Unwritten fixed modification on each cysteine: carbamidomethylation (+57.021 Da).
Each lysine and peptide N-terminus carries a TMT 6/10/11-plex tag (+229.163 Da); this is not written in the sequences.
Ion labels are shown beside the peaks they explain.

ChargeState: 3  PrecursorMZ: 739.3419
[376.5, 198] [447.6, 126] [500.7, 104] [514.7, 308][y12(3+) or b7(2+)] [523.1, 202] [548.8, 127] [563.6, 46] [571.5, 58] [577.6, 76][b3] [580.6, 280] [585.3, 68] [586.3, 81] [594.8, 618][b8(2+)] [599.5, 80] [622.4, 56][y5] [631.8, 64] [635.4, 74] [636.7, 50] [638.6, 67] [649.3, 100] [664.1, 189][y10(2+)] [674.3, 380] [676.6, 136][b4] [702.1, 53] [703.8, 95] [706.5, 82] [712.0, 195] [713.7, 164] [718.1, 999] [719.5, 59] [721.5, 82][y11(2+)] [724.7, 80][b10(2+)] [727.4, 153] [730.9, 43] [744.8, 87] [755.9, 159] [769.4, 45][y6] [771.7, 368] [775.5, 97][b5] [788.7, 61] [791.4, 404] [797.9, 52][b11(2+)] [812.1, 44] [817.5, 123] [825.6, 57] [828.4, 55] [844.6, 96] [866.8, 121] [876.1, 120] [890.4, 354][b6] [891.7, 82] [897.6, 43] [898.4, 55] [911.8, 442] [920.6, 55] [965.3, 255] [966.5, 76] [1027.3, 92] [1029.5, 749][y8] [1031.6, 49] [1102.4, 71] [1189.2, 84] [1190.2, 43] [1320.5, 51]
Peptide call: TVFVVDHCPYM(ox)AESCR
Probability correct: 98%
Modified residues: oxidation on M11
Chemical formula: C92[13C]4H147N24[15N]O29S3
Precursor mass error: -1.1 ppm
Bonds covered: 7 of 15
Organism: Homo sapiens

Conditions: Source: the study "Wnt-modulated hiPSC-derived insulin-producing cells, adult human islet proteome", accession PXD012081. The sample was obtained from Homo sapiens. Recorded for this sample: run type: fraction series; material: hiPSC-derived pancreatic endocrine cells and adult pancreatic islets (mixed in TMT pool); extract: basic pH reversed-phase peptide fraction. enzyme=trypsin. Mass spectrometer: Orbitrap Fusion. Fragmentation method: CID. Fragment masses are of low resolution, good to about 0.5 m/z.